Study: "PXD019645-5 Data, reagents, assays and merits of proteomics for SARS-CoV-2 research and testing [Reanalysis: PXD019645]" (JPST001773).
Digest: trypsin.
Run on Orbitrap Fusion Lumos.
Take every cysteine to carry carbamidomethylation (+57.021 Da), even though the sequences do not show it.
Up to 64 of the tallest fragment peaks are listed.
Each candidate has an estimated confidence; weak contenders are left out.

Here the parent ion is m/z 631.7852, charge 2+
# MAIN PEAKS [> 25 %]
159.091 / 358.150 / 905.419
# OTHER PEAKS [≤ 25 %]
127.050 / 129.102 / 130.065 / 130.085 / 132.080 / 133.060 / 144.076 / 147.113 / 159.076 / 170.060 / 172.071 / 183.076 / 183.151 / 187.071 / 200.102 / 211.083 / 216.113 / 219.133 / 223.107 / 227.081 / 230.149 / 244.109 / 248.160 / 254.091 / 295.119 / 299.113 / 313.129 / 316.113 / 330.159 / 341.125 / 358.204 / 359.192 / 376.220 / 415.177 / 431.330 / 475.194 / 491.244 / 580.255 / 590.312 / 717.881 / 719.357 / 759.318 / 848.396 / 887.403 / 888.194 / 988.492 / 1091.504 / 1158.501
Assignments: y1 147.11; y2 248.16; y3 376.22; y4 491.24; y5 590.31; y6 719.36; y7 848.40; y8 905.42; y9 1091.50; b2 172.07; b3 358.15; y1-H2O 129.10; y1-NH3 130.09; y2-H2O 230.15; y3-H2O 358.20; y3-NH3 359.19; y8-H2O 887.40; b3-NH3 341.13; a2 144.08; a3 330.16; GE-CO internal 159.08; GE internal 187.07; GW-CO internal 216.11; GW internal 244.11; GEE internal 316.11; Imm-W 159.09
Sequence: NGWGEEVDQTK
Estimated probability: 0.99
Modifications: none
Elemental formula: C53H79N15O21
Monoisotopic mass: 1261.5575 Da
Mass error: -1.3 ppm
Matched intensity: 79%
Observed mass: 1261.556 Da